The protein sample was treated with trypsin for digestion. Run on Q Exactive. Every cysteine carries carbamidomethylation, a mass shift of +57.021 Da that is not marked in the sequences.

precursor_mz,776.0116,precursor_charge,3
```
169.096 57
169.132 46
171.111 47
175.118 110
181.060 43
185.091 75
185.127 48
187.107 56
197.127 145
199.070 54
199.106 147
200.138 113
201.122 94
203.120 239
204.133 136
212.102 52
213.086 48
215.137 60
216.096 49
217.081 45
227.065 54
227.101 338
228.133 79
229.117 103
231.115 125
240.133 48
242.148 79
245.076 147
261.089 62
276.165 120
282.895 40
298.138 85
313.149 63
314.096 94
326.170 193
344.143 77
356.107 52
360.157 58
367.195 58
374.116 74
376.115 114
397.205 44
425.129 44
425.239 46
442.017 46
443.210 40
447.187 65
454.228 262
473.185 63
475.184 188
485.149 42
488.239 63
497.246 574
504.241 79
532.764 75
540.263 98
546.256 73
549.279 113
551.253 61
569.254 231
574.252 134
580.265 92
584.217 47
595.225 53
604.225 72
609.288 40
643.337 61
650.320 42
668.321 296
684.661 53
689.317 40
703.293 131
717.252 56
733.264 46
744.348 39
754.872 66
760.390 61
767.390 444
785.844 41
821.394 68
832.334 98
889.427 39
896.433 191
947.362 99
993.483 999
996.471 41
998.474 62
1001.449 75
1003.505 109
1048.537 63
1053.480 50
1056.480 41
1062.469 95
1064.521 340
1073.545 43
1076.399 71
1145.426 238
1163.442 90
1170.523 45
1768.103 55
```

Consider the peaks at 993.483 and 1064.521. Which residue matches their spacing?
The separation is 71.038, consistent with alanine (A) at residue mass 71.037.

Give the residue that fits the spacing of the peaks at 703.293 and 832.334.
gap=129.041; residue=glutamate (E); residue mass=129.043

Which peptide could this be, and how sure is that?
VMEDVEEDESVAPEVVDSYGK, high, 99%

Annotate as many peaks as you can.
  169.096 internal AP
  171.111 internal VA
  187.107 y2-NH3
  199.070 internal ES-H2O
  199.106 internal PE-CO
  201.122 internal VE-CO
  203.120 a2
  204.133 y2
  217.081 internal ES
  227.065 internal ED-H2O
  227.101 internal PE
  229.117 internal VE
  231.115 b2
  245.076 internal ED
  261.089 internal ME
  298.138 internal APE
  326.170 internal PEV
  344.143 internal EDV
  356.107 internal EED-H2O
  360.157 b3
  367.195 y3
  374.116 internal EED
  376.115 internal MED
  397.205 internal VAPE
  425.239 internal PEVV
  443.210 internal EVVD
  447.187 a4
  454.228 y4
  473.185 internal EDVE
  475.184 b4
  488.239 y9-H2O++
  497.246 y9++
  532.764 y10++
  540.263 internal PEVVD
  546.256 a5
  569.254 y5
  574.252 b5
  668.321 y6
  703.293 b6
  767.390 y7
  832.334 b7
  896.433 y8
  947.362 b8
  993.483 y9
  1064.521 y10
  1076.399 b9
  1145.426 b10-H2O
  1163.442 b10

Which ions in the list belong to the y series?
y2, y3, y4, y5, y6, y7, y8, y9 and y10.

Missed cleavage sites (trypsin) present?
Missed cleavages: none.